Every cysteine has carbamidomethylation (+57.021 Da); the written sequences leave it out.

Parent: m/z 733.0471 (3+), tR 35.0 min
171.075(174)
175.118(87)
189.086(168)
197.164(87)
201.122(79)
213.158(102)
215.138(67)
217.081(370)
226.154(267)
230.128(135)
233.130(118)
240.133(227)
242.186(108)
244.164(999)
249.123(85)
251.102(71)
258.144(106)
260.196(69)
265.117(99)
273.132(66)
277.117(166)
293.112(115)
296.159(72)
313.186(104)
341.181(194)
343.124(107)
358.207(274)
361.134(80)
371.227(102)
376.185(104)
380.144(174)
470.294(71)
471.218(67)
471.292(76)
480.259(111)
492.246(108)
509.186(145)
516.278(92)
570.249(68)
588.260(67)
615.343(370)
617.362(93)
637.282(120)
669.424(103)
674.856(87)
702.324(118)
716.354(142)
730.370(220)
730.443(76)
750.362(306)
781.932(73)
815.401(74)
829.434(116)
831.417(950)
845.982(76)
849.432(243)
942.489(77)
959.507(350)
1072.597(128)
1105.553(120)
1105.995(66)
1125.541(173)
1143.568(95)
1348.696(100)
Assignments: [(244.164, "y2"), (358.207, "y3"), (471.292, "y4"), (615.343, "y6"), (730.370, "y7"), (831.417, "y8"), (959.507, "y9"), (480.259, "y9++"), (1072.597, "y10"), (1348.696, "y12"), (674.856, "y12++"), (217.081, "b2"), (380.144, "b3"), (509.186, "b4"), (637.282, "b5"), (750.362, "b6"), (849.432, "b7"), (1125.541, "b9"), (226.154, "y2-H2O"), (341.181, "y3-NH3"), (942.489, "y9-NH3"), (189.086, "a2"), (201.122, "internal SI"), (213.158, "internal LV"), (240.133, "internal EK-H2O"), (242.186, "internal KL"), (249.123, "internal FE-CO"), (258.144, "internal EK"), (265.117, "internal YE-CO"), (277.117, "internal FE"), (293.112, "internal YE"), (361.134, "internal TDGS"), (371.227, "internal EKL"), (376.185, "internal VFE"), (470.294, "internal EKLV")]
Likeliest peptide: TDYEKLVFEIKTDGSINPK
Est. probability: 0.99
PTMs: none | Calculated mass: 2196.1314 Da | Precursor error: -5.4 ppm | Intensity explained: 73% | Cleavages seen: 14 of 18 | Protein: DNA-directed RNA polymerase subunit alpha (rpoA, A5FN15) | Species: Flavobacterium johnsoniae | Stretches of unproven order: T1-D2, F8-E9, G14-S15, P18-K19

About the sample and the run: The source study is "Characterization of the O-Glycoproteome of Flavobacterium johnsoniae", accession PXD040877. Sample organism: Flavobacterium johnsoniae UW101. Recorded for this sample: strain: UW101; material: soluble fraction; extract: SDS-PAGE gel bands, trypsin digest. Protease used: trypsin. MS instrument: Orbitrap Fusion Lumos.